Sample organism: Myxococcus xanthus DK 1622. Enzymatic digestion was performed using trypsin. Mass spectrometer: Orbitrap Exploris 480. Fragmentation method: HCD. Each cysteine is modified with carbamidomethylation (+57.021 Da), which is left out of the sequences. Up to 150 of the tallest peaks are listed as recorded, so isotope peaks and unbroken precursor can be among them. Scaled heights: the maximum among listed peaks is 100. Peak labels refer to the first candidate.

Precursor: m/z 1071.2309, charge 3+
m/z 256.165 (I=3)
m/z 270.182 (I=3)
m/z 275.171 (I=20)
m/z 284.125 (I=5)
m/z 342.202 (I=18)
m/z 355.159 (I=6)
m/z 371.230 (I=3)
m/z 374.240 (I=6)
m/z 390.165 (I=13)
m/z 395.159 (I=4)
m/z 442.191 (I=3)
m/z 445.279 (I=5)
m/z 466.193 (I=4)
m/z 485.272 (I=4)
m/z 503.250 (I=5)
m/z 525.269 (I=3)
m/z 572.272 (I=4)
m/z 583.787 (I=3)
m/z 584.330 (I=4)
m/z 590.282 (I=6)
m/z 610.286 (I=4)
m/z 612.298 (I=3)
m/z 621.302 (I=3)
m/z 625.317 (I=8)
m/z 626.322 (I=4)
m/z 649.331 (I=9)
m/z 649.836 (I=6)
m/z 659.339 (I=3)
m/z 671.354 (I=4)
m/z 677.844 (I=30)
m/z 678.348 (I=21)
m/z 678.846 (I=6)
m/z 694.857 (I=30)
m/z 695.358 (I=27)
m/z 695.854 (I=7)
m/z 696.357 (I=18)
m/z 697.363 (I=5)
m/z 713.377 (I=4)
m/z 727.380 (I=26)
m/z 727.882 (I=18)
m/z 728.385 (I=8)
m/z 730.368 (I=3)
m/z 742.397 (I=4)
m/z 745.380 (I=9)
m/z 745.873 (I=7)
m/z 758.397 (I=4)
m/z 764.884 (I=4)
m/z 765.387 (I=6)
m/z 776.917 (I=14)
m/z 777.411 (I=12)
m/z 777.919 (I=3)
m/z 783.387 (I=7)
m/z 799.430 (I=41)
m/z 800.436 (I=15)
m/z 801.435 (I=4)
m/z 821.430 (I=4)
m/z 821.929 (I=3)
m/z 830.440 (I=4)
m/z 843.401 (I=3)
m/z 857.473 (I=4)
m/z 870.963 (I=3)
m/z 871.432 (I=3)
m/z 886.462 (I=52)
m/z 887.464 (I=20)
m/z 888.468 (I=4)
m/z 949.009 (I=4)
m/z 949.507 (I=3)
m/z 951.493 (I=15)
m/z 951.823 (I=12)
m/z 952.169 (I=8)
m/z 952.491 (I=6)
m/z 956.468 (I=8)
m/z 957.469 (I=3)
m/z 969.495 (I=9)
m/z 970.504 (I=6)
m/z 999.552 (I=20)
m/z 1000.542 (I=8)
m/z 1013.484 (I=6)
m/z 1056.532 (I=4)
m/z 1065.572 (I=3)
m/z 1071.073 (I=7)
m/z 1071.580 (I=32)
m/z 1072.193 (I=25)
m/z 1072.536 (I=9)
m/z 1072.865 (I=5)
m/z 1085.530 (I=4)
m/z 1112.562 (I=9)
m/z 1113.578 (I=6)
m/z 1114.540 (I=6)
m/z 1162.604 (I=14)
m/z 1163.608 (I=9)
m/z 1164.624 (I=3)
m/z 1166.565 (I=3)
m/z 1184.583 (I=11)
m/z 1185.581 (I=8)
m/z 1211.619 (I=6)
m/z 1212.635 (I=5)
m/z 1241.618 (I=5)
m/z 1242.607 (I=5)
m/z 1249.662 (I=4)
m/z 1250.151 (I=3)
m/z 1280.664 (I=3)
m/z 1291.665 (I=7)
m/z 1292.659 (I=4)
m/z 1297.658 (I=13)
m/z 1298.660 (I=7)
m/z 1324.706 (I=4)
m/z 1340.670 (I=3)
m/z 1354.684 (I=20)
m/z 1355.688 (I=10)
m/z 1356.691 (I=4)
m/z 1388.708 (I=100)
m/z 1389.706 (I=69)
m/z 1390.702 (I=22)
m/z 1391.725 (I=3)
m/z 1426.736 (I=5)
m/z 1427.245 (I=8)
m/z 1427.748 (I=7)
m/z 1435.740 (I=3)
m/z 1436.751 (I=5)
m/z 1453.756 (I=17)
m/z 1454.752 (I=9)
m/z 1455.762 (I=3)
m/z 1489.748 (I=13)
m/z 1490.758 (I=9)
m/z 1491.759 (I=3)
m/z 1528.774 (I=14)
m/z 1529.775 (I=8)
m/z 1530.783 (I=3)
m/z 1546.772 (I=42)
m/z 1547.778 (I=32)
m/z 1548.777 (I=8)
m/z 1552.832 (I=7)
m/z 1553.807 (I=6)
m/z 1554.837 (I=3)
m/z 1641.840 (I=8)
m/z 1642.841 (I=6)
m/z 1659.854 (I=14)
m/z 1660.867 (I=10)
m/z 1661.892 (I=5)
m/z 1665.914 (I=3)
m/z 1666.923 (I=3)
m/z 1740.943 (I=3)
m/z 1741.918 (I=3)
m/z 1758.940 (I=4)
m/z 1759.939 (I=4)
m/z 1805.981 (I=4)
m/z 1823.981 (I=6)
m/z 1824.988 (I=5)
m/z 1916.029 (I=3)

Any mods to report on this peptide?
No, there is none to report.

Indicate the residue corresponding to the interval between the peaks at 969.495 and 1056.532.
The gap amounts to 87.037; the matching residue is serine (S) at residue mass 87.032.

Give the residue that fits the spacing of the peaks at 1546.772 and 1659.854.
A difference of 113.082 is observed; it matches leucine or isoleucine (L/I), residue mass 113.084.

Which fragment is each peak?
{"275.171": "y3 +GAK", "374.240": "y4 +V", "445.279": "y5 +A", "799.430": "y8 +PEQ", "886.462": "y9 +S", "999.552": "y10 +L", "1162.604": "y11 +Y", "1291.665": "y12 +E", "1388.708": "y13 +P", "694.857": "y13++", "1489.748": "y14 +T", "745.380": "y14++", "1546.772": "y15 +G", "1659.854": "y16 +L", "830.440": "y16++", "1758.940": "y17 +V", "1435.740": "y29++", "342.202": "b3 +LVE", "625.317": "b6 +PDA", "783.387": "b8 +AS", "969.495": "b10 +SV", "1056.532": "b11 +S", "1184.583": "b12 +Q", "1297.658": "b13 +I", "1354.684": "b14 +G", "1453.756": "b15 +V", "1552.832": "b16 +V", "1665.914": "b17 +L", "1823.981": "b19 +GT", "1528.774": "y15-H2O", "764.884": "y15-H2O++", "1641.840": "y16-H2O", "821.430": "y16-H2O++", "1740.943": "y17-H2O", "1741.918": "y17-NH3", "870.963": "y17-H2O++", "949.009": "y19-H2O++", "1249.662": "y25-H2O++", "1426.736": "y29-H2O++", "765.387": "b8-H2O", "951.493": "b10-H2O", "1166.565": "b12-H2O", "1436.751": "b15-NH3", "1805.981": "b19-H2O", "1065.572": "precursor-NH3+++", "256.165": "internal GVV", "270.182": "internal IGV", "284.125": "internal PDA", "355.159": "internal PEQ", "371.230": "internal VLGT", "390.165": "internal PEY", "442.191": "internal SPEQ", "503.250": "internal PEYL", "525.269": "internal PEQAV", "590.282": "internal PEYLS", "626.322": "b6 13C", "695.358": "y13++ 13C", "695.854": "y13++ 13C2", "800.436": "y8 13C", "801.435": "y8 13C2", "821.929": "y16-H2O++ 13C", "887.464": "y9 13C", "888.468": "y9 13C2", "949.507": "y19-H2O++ 13C", "952.491": "b10-H2O 13C", "970.504": "b10 13C", "1163.608": "y11 13C", "1185.581": "b12 13C", "1292.659": "y12 13C", "1298.660": "b13 13C", "1355.688": "b14 13C", "1356.691": "b14 13C2", "1389.706": "y13 13C", "1390.702": "y13 13C2", "1427.245": "y29-H2O++ 13C", "1427.748": "y29-H2O++ 13C2", "1454.752": "b15 13C", "1455.762": "b15 13C2", "1490.758": "y14 13C", "1491.759": "y14 13C2", "1529.775": "y15-H2O 13C", "1530.783": "y15-H2O 13C2", "1547.778": "y15 13C", "1548.777": "y15 13C2", "1642.841": "y16-H2O 13C", "1660.867": "y16 13C", "1666.923": "b17 13C", "1759.939": "y17 13C", "1824.988": "b19 13C"}

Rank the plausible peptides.
LVEPDAASSVSQIGVVLGTPEYLSPEQAVGAK (99%)

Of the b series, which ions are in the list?
b3, b6, b8, b10, b11, b12, b13, b14, b15, b16, b17 and b19.

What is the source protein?
Serine/threonine-protein kinase pkn2 (pkn2, P54736), residues 162 to 193 (not unique: other genes encoding it, 1).

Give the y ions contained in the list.
y3, y4, y5, y8, y9, y10, y11, y12, y13, y14, y15, y16, y17 and y29.

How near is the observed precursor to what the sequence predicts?
The mass error is +1.5 ppm, as the calculated m/z is 1071.2293.